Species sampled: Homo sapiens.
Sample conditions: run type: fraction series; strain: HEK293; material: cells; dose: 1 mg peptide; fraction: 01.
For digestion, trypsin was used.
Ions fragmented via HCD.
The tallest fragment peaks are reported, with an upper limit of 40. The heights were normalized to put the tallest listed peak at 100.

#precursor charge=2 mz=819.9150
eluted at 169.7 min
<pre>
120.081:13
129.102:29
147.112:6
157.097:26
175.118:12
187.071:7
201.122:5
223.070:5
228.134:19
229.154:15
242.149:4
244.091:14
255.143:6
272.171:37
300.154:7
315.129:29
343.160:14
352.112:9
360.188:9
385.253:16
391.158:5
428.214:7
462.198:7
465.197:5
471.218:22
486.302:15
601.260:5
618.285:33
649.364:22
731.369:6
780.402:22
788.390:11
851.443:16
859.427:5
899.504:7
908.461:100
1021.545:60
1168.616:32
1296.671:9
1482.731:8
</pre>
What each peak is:
* 120.081 = F immonium
* 129.102 = a1
* 157.097 = b1
* 175.118 = y1
* 187.071 = int(AD)
* 228.134 = b2
* 242.149 = int(LGA)
* 244.091 = int(DQ)
* 255.143 = y2-NH3
* 272.171 = y2
* 315.129 = int(ADQ)
* 343.160 = b3
* 385.253 = y3
* 391.158 = int(DQF)
* 462.198 = int(ADQF)
* 471.218 = b4
* 486.302 = y4
* 601.260 = b5-NH3
* 618.285 = b5
* 649.364 = y5
* 731.369 = b6
* 780.402 = y6
* 788.390 = b7
* 851.443 = y7
* 859.427 = b8
* 908.461 = y8
* 1021.545 = y9
* 1168.616 = y10
* 1296.671 = y11
* 1482.731 = y13
Candidate sequences:
1. [Carbamyl]-IADQFLGAMYTLPR [0.99]
Modifications: carbamylation on the N-terminus
Precursor mass error: -4.9 ppm
Explained intensity: 89%
Observed mass: 1637.815 Da